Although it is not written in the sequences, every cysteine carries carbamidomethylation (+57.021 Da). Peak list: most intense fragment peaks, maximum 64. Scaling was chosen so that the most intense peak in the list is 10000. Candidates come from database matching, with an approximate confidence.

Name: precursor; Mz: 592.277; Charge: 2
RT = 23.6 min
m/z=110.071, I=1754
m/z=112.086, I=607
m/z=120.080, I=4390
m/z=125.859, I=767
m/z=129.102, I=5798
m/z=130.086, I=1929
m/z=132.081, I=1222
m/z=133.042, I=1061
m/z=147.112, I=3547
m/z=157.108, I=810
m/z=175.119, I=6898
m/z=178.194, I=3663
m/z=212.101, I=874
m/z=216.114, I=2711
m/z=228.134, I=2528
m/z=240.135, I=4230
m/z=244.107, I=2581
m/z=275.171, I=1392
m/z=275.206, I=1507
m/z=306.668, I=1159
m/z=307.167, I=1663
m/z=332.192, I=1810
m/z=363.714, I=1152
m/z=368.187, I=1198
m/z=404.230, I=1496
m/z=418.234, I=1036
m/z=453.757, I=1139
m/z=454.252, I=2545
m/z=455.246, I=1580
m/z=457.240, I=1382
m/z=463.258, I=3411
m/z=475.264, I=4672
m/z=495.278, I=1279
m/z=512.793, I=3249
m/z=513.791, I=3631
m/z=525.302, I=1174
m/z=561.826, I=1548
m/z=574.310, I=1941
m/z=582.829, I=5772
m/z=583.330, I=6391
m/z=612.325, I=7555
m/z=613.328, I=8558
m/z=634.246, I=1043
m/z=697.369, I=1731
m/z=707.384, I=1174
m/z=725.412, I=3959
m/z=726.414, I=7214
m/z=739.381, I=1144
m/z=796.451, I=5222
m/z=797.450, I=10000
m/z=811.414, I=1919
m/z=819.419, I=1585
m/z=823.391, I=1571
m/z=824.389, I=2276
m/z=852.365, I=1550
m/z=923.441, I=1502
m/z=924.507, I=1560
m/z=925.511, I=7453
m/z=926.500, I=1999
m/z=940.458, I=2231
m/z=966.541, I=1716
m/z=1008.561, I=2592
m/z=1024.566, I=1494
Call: GWENHVEGQK [0.90]
Mods: none; Chemical formula: C51H74N16O17; Calculated monoisotopic mass: 1182.5418 Da; Cleavages seen: 6 of 9; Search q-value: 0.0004; Source protein: Cytoplasmic dynein 1 heavy chain 1 (DYNC1H1, Q14204); Position in protein: 672-681; Neutral mass: 1182.539 Da
Explained peaks: 110.07 imm H | 129.10 y1-H2O | 130.09 y1-NH3 | 147.11 y1 | 216.11 a2 | 244.11 b2 | 275.17 y2 | 332.19 y3 | 697.37 y6 | 811.41 y7 | 852.37 b7 | 940.46 y8

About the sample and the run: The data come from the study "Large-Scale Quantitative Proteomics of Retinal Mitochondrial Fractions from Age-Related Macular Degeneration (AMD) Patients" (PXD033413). The sample analysed here came from Homo sapiens. Experimental condition: material: retinal pigment epithelium, organelle-enriched fraction; clinical group: early AMD (Minnesota Grading System stage 2). Protease for the digest: trypsin. The experiment used Orbitrap Fusion Lumos as its mass spectrometer.